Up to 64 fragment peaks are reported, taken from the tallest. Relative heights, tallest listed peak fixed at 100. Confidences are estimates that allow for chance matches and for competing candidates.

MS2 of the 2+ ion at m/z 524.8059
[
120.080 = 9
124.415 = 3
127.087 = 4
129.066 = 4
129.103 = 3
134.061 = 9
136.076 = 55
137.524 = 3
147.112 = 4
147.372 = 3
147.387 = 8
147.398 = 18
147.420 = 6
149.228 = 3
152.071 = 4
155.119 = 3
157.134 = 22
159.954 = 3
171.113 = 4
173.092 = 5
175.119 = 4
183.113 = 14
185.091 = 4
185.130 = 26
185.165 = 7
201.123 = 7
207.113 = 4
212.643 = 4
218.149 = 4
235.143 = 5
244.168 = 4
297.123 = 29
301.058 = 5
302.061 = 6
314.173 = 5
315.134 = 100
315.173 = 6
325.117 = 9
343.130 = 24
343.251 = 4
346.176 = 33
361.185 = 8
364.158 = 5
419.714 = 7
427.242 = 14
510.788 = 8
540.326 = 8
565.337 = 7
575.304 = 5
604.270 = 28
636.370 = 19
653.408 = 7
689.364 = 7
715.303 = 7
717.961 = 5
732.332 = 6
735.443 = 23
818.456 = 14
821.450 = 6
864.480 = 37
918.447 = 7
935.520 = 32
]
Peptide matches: {"IAEVALAYAK": "99%"}
Modifications: none; Calculated mass: 1047.5964 Da; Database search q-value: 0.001; Order not shown by the fragments: L6-Y8
Matched peaks:
147.112  y1 +K
218.149  y2 +A
565.337  y5 +LAY
636.370  y6 +A
735.443  y7 +V
864.480  y8 +E
935.520  y9 +A
185.130  b2 +IA
314.173  b3 +E
129.103  y1-H2O
201.123  y2-NH3
157.134  a2
136.076  Imm-Y

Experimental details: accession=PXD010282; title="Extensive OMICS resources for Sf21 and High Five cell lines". The study covers Spodoptera frugiperda and Trichoplusia ni. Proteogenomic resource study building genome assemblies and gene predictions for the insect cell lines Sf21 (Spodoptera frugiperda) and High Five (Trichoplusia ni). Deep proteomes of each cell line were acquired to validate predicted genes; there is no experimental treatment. Experimental condition: strain: High Five; material: cells; extract: tryptic peptides, high pH reversed-phase prefractionated; method: MaxQuant Andromeda peak list, HCD FTMS. Protein cleavage by trypsin. The peak lists were processed by MaxQuant, which moves fragments of known charge to their 1+ m/z.